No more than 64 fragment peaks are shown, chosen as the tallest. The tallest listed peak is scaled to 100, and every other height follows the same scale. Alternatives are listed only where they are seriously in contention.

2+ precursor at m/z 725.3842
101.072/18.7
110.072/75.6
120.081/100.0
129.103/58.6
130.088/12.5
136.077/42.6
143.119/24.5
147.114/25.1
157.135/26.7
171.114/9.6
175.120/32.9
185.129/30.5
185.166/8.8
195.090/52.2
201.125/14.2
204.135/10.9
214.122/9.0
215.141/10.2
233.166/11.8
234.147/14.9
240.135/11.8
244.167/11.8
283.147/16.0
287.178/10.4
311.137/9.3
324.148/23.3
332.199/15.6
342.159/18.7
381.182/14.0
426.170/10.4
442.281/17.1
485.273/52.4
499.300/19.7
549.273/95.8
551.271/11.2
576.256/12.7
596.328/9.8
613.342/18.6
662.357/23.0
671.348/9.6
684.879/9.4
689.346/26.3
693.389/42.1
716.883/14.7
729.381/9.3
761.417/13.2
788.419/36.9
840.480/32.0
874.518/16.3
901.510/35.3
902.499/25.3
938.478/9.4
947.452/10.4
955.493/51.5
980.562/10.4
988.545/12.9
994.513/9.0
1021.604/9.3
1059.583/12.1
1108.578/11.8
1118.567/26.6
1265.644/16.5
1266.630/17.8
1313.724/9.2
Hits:
1. HGFSFIVIPAM[+15.9949]SK, 99%
Chemical formula: C68H104N16O17S; Calculated mass: 1448.7486 Da; Precursor mass error: +3.6 ppm; Bond coverage: 9 of 12; Observed mass: 1448.754 Da; Residues the ladder does not order: H1-G2, S4-F5, P9-A10
Peak assignments: immonium H 110.072, immonium F 120.081, y1-H2O 129.103, y1-NH3 130.088, y1 147.114, b2 195.090, y2 234.147, b3-H2O 324.148, b3 342.159, y3 381.182, y5-CH4SO 485.273, y5 549.273, b5 576.256, y6 662.357, b6-H2O 671.348, b6 689.346, precursor-CH4SO(2+) 693.389, precursor-NH3(2+) 716.883, y7 761.417, b7 788.419, y8 874.518, b8 901.510, b9-H2O 980.562

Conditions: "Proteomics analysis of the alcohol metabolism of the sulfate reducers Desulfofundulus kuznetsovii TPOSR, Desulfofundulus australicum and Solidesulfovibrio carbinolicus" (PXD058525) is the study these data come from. Label-free proteomics of sulfate-reducing bacteria grown on different alcohols as electron donors, with lactate as a non-alcohol control, to identify the alcohol dehydrogenases and aldehyde oxidoreductases used. Desulfofundulus kuznetsovii TPOSR was grown on methanol, ethanol, propanediols, butanol, pentanol and heptanol, with and without cobalt and vitamin B12. Desulfofundulus australicum and Solidesulfovibrio carbinolicus were grown on methanol, ethanol and lactate, in biological triplicates. Sample details: material: cells; genotype: wild type; treatment: electron donor: methanol; dose: 20 mM; medium: sulfate basal medium with cobalt and vitamin B12; time: mid-exponential phase. enzyme=trypsin. The instrument in this experiment was Orbitrap Exploris 480; ions were fragmented by HCD.